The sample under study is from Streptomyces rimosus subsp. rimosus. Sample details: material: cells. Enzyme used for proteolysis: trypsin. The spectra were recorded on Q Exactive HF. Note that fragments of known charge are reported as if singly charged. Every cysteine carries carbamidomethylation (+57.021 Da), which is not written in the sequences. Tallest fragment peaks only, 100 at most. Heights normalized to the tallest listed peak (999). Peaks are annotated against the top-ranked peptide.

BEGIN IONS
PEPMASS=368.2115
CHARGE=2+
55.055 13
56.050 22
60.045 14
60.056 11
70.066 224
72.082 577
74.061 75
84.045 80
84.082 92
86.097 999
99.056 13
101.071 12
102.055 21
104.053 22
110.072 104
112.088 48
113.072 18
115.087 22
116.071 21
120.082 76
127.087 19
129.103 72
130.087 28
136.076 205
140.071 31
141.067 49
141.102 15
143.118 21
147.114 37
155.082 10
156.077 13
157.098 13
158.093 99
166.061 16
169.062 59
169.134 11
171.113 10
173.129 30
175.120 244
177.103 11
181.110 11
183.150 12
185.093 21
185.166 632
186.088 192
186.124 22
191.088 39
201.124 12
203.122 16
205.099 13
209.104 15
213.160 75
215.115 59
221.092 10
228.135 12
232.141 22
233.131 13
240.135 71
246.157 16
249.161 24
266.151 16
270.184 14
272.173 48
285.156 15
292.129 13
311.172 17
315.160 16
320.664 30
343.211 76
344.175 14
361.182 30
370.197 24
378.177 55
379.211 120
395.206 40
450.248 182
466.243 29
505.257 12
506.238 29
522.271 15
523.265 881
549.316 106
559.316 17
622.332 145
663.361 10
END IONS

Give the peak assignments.
175.120 is y1, 232.141 is y2, 395.206 is y3, 466.243 is y4, 523.265 is y5, 622.332 is y6, 213.160 is b2, 270.184 is b3, 158.093 is y1-17, 215.115 is y2-17, 378.177 is y3-17, 506.238 is y5-17, 185.166 is a2, 129.103 is int. VG-28, 157.098 is int. VG, 221.092 is int. YG, 228.135 is int. VGA, 292.129 is int. GAY, 72.082 is imm V, 86.097 is imm L/I, 112.088 is imm R-17, 136.076 is imm Y

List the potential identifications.
LVGAYGR
ID confidence: 0.99

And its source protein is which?
histidine kinase (barA1, A0ABY3YRU7), residues 687 to 693.